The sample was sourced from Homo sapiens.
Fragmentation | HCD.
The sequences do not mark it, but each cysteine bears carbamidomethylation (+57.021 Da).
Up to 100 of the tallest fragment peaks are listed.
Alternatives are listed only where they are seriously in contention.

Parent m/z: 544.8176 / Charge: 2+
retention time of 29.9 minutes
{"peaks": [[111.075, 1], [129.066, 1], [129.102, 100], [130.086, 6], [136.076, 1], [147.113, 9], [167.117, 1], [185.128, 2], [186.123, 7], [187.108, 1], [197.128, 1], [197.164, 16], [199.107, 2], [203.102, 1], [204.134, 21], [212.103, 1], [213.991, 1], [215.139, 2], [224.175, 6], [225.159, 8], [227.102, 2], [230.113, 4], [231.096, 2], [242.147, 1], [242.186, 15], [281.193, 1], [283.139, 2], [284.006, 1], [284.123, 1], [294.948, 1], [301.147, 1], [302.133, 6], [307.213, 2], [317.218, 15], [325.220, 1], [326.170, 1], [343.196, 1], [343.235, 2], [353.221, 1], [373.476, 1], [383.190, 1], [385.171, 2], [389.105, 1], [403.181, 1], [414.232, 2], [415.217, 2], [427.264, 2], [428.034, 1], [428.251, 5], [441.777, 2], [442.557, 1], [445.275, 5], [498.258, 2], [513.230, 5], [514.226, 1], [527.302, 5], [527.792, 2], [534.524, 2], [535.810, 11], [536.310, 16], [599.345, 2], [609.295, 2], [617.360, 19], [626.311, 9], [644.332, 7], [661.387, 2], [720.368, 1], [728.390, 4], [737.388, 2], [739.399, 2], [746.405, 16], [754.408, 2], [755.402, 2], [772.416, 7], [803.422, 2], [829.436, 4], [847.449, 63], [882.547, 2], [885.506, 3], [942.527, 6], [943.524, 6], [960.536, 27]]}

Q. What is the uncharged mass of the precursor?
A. 1087.621 Da, calculated as (m/z − 1.00728) × 2.

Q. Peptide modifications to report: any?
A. No modifications to list.

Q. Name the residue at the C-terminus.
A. K (lysine).

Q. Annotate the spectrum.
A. {"y1-H2O": 129.102, "y1-NH3": 130.086, "y1": 147.113, "y2-H2O": 186.123, "y2-NH3": 187.108, "internal LT-H2O": 197.128, "internal TE-CO": 203.102, "y2": 204.134, "internal TQ-H2O": 212.103, "internal LT": 215.139, "b2-H2O": 224.175, "b2-NH3": 225.159, "internal TQ": 230.113, "internal TE": 231.096, "b2": 242.186, "internal ATQ-H2O": 283.139, "internal TEA-H2O": 284.123, "internal ATQ": 301.147, "internal TEA": 302.133, "y3": 317.218, "b3-H2O": 325.220, "internal TQL": 343.196, "b3": 343.235, "internal TEAT": 403.181, "internal ATQL": 414.232, "internal LTEA": 415.217, "y4-H2O": 427.264, "y4-NH3": 428.251, "y4": 445.275, "precursor-H2O²⁺": 535.810, "precursor-NH3²⁺": 536.310, "y6-H2O": 599.345, "y6": 617.360, "y7-H2O": 728.390, "y7": 746.405, "b7-H2O": 754.408, "b7": 772.416, "y8-H2O": 829.436, "y8": 847.449, "b8": 885.506, "b9": 942.527, "b9 M+1": 943.524, "y9": 960.536}

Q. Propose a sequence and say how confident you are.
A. KLTEATQLGK
How sure: near certain

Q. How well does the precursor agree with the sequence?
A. The mass error is -2.8 ppm, as the calculated m/z is 544.8191.

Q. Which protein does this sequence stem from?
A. Fibroblast growth factor-binding protein 2 (FGFBP2, Q9BYJ0), residues 157 to 166.